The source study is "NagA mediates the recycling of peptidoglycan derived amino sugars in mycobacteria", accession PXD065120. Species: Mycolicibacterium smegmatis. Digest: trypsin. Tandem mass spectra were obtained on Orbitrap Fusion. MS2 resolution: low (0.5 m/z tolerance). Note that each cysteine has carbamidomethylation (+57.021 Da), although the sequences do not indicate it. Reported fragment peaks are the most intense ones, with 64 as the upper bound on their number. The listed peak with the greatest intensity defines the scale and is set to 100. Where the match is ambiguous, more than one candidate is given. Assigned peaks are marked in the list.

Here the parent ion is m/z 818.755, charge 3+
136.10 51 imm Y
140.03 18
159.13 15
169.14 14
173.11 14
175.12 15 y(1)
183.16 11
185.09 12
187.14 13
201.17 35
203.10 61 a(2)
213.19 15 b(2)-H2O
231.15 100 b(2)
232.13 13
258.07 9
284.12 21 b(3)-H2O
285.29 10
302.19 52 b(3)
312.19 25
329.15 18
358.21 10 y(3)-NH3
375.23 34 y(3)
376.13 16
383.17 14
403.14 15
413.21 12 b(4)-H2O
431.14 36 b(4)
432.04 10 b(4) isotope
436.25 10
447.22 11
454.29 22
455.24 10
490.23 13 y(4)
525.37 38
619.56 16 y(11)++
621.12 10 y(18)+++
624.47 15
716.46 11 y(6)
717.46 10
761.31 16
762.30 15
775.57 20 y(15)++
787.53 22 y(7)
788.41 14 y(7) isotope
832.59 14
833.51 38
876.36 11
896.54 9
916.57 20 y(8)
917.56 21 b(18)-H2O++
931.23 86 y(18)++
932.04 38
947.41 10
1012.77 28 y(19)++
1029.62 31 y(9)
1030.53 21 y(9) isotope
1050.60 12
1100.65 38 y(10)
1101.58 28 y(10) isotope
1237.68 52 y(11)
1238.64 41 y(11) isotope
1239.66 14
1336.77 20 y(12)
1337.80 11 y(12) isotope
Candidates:
* TEAEYPVDAAAVHAIEALIDSLR: 0.99
Molecular formula: C108H172N28O37
Explained intensity: 63%
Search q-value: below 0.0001